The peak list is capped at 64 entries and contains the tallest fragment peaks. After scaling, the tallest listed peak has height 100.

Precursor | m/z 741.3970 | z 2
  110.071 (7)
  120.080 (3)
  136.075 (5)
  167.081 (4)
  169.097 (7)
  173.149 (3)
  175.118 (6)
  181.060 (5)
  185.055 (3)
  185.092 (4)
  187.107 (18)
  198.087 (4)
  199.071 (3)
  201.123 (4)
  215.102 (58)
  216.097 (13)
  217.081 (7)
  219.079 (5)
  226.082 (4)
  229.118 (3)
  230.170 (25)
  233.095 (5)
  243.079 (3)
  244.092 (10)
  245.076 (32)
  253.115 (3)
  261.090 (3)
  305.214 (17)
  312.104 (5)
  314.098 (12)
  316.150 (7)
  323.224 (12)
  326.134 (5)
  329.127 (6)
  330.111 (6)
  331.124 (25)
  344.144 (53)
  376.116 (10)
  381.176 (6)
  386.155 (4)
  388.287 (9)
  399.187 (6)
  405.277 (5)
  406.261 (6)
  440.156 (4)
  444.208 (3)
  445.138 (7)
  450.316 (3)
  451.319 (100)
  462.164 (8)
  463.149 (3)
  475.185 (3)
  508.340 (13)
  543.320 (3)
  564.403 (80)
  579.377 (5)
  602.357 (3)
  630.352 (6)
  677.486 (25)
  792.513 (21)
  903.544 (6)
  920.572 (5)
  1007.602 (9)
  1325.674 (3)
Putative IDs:
#1 VDEMSQDIIK(tmtpro): 0.99
Mods: a TMTpro tag on K10; Chemical formula: C57[13C]7H109N13[15N]2O22S; Monoisotopic mass: 1480.7768 Da; Mass error: +1.8 ppm; Cleavages seen: 8 of 9; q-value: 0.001; From protein: Eukaryotic translation initiation factor 3 subunit H (Eif3h, Q91WK2); Residues: 250-259; Organism: Mus musculus; Neutral mass: 1480.779 Da; Residues the ladder does not order: V1-D2
Fragment assignments: 451.319 y_1 | 564.403 y_2 | 677.486 y_3 | 792.513 y_4 | 920.572 y_5 | 1007.602 y_6 | 215.102 b_2 | 344.144 b_3 | 475.185 b_4 | 903.544 y_5-NH3 | 326.134 b_3-H2O | 187.107 a_2 | 316.150 a_3 | 198.087 internal SQ-H2O | 201.123 internal DI-CO | 216.097 internal SQ | 217.081 internal DE-CO | 219.079 internal MS | 229.118 internal DI | 233.095 internal EM-CO | 243.079 internal EM-H2O | 244.092 internal QD | 245.076 internal DE | 261.090 internal EM | 331.124 internal SQD | 376.116 internal DEM | 444.208 internal SQDI | 462.164 internal MSQD | 463.149 internal DEMS | 305.214 whole tag

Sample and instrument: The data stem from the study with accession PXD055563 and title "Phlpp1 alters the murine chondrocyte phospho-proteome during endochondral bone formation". The sample comes from Mus musculus. Recorded for this sample: material: chondrocytes; extract: total protein (unenriched); fraction: 11. Enzyme: trypsin. Data acquired on Orbitrap Fusion Lumos.